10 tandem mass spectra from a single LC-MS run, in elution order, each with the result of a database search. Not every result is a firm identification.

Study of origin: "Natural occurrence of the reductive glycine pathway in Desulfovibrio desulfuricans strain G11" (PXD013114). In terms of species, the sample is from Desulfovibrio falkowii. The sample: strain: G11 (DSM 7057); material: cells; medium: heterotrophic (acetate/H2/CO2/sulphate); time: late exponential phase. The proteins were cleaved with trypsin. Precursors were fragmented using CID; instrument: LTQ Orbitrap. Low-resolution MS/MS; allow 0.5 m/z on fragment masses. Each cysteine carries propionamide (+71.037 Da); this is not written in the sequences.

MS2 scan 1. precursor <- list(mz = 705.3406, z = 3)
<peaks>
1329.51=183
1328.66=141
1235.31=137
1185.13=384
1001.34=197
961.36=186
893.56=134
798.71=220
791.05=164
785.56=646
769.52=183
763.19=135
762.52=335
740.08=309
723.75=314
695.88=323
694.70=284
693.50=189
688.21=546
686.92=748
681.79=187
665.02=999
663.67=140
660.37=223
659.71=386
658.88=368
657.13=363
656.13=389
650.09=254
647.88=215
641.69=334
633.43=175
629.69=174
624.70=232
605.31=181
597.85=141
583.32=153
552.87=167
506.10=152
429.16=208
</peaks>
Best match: SNDQNKLTNNAGAPVADNNR selected as M+1 [low]
Precursor neutral mass: 2113.000 Da (M+1 peak)
Identified fragments:
597.85,y12-18^2
629.69,b12^2
665.02,b13^2
688.21,y6
762.52,b15^2
785.56,y7
798.71,b16^2
961.36,b19-17^2 or b19-18^2
1328.66,b13

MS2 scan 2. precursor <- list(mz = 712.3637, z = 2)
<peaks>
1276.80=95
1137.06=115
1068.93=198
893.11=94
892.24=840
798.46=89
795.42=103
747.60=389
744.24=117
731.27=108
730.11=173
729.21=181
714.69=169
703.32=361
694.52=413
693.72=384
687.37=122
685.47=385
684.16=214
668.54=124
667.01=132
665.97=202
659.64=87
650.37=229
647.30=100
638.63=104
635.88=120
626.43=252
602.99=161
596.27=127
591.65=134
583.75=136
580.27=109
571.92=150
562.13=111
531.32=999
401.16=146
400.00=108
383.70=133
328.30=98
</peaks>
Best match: FASLEKTDPEASK selected as M+1 [very low]
Precursor neutral mass: 1422.713 Da (M+1 peak)
Identified fragments:
401.16,b4-18
531.32,y5
602.99,y11^2
638.63,y12^2
703.32,precursor-18^2
747.60,y7
892.24,b8
893.11,b8 M+1
1276.80,b12

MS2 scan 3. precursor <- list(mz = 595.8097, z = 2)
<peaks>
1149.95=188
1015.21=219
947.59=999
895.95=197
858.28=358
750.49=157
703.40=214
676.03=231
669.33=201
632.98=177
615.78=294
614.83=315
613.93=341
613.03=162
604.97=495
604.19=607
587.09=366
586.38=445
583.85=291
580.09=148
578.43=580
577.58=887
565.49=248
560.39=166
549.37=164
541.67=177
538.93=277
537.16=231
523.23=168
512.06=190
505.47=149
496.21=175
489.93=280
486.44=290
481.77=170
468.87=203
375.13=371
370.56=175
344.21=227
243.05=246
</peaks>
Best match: LEEDVTSLQR selected as M+1 [high]
Modified residues: none | Monoisotopic mass: 1188.5986 Da | Precursor neutral mass: 1189.605 Da (M+1 peak) | Order taken from the database: E3-D4, T6-Q9
Identified fragments:
243.05,b2
344.21,a3
538.93,y9^2
586.38,precursor-18^2
587.09,precursor-17^2
604.19,y5
669.33,b6-18
703.40,y6
947.59,y8
1015.21,b9

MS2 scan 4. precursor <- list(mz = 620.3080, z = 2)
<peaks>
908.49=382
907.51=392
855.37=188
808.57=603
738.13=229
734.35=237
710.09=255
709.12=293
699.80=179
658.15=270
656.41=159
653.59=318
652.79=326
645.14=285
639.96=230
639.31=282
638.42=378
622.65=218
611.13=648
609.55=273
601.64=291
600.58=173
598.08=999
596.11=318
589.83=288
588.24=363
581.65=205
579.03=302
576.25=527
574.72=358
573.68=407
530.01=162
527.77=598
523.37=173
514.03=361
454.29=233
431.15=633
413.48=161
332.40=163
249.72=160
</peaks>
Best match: SPM[Oxidation]VVDAATFGK selected as M+1 [high]
Modified residues: oxidation on M3 | Monoisotopic mass: 1237.6013 Da | Precursor neutral mass: 1238.601 Da (M+1 peak) | Order taken from the database: A8-K12
Identified fragments:
431.15,b4
454.29,y9^2
523.37,y5
527.77,y10^2
530.01,b5
576.25,y11^2
611.13,precursor-18^2
645.14,b6
709.12,y7
808.57,y8
907.51,y9

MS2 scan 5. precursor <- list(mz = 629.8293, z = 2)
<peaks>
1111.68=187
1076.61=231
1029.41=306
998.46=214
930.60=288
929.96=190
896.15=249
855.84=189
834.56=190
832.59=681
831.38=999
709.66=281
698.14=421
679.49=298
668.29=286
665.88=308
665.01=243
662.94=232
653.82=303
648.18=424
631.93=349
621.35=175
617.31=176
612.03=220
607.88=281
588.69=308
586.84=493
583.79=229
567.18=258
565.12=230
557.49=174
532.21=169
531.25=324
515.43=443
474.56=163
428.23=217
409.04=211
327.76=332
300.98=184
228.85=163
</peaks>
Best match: EVVVNEGPTWK selected as M+1 [high]
Modified residues: none | Monoisotopic mass: 1256.6401 Da | Precursor neutral mass: 1257.644 Da (M+1 peak) | Order taken from the database: N5-G7, P8-K11
Identified fragments:
228.85,b2
409.04,b4-18
515.43,y9^2
531.25,y4
565.12,y10^2
831.38,y7
930.60,y8
1029.41,y9
1111.68,b10 or y10-17

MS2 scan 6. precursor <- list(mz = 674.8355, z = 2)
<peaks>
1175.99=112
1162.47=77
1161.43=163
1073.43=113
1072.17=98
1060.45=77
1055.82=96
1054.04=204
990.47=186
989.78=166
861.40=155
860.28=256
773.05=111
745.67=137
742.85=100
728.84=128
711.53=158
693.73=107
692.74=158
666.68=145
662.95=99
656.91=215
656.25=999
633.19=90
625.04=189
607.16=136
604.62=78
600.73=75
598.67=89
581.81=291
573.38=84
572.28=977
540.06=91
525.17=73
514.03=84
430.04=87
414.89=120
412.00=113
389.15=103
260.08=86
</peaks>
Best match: VSTAEDGLDAIEK selected as M+1 [high]
Modified residues: none | Monoisotopic mass: 1346.6565 Da | Precursor neutral mass: 1347.656 Da (M+1 peak) | Order taken from the database: A4-E5, D6-A10, I11-K13
Identified fragments:
260.08,a3
389.15,y3
572.28,y11-18^2
625.04,y12^2
860.28,y8
861.40,y8 M+1
1060.45,y10
1161.43,y11
1162.47,y11 M+1

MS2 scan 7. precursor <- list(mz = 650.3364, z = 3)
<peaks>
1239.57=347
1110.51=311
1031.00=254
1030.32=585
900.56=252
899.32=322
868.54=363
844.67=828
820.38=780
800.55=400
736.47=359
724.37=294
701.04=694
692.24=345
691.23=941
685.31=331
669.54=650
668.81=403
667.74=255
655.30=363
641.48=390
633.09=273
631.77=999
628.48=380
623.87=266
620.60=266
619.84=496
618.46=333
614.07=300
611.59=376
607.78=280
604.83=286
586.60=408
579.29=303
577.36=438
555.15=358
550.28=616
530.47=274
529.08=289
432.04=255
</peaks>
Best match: EMSQAIKEPIEIEASGSK selected as M+2 [fairly high]
Modified residues: none | Monoisotopic mass: 1945.9667 Da | Precursor neutral mass: 1947.987 Da (M+2 peak) | Order taken from the database: E1-S3, I6-E8, P9-I10, E13-K18
Identified fragments:
432.04,y5-17
529.08,b5-18
685.31,b12^2
691.23,y7
692.24,y7 M+1
701.04,y13^2
736.47,y14^2
800.55,y15^2
820.38,y8
1030.32,y10

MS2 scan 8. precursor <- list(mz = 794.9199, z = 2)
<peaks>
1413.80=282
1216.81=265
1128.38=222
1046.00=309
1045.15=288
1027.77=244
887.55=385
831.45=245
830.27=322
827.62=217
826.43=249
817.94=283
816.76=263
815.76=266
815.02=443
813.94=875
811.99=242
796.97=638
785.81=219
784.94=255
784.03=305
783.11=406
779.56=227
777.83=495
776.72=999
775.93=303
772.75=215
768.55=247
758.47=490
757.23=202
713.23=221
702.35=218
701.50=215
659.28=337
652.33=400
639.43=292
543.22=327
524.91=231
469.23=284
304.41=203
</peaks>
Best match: ALTSGIGTLDAQGVER selected as M+1 [high]
Modified residues: none | Monoisotopic mass: 1586.8264 Da | Precursor neutral mass: 1587.825 Da (M+1 peak) | Order taken from the database: A1-L2, S4-I6, G7-T8, L9-D10, A11-Q12, G13-V14
Identified fragments:
304.41,y2
543.22,b6
652.33,y13^2
659.28,y6
701.50,b8
702.35,y14^2
757.23,y7-17
887.55,y8
1128.38,b12
1413.80,b15

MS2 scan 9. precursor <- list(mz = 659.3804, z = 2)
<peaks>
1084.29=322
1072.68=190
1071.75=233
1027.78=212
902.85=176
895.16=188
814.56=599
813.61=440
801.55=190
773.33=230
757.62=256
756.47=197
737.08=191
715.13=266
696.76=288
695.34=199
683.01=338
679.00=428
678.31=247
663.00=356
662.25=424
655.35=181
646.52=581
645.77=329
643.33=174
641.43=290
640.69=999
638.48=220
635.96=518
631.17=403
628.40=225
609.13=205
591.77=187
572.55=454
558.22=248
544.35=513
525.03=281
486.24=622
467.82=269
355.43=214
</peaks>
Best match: STTTIGLVQGLAR selected as M+1 [high]
Modified residues: none | Monoisotopic mass: 1315.7460 Da | Precursor neutral mass: 1316.746 Da (M+1 peak) | Order taken from the database: S1-T3, T4-I5, Q9-L11, A12-R13
Identified fragments:
486.24,b5-18
544.35,y5
643.33,y6
756.47,y7
773.33,b8
813.61,y8
1027.78,y10
1071.75,b11
1072.68,b11 M+1

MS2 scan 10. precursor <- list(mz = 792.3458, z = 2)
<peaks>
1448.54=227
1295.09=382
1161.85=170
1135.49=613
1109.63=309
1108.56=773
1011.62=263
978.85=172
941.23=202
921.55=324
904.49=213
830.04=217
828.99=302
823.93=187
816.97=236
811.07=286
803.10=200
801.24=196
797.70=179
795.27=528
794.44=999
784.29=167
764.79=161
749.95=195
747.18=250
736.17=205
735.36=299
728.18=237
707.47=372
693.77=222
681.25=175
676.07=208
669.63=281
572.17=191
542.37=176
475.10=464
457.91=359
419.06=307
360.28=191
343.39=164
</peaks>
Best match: CNADPYGEGWLMR selected as M+1 [high]
Modified residues: only the fixed ones | Monoisotopic mass: 1581.6704 Da | Precursor neutral mass: 1582.677 Da (M+1 peak) | Order taken from the database: C1-A3, G7-E8, G9-W10, L11-R13
Identified fragments:
360.28,b3
419.06,y3
475.10,b4
572.17,b5
735.36,b6
904.49,b8-17
921.55,b8
1011.62,y8
1108.56,y9
1109.63,y9 M+1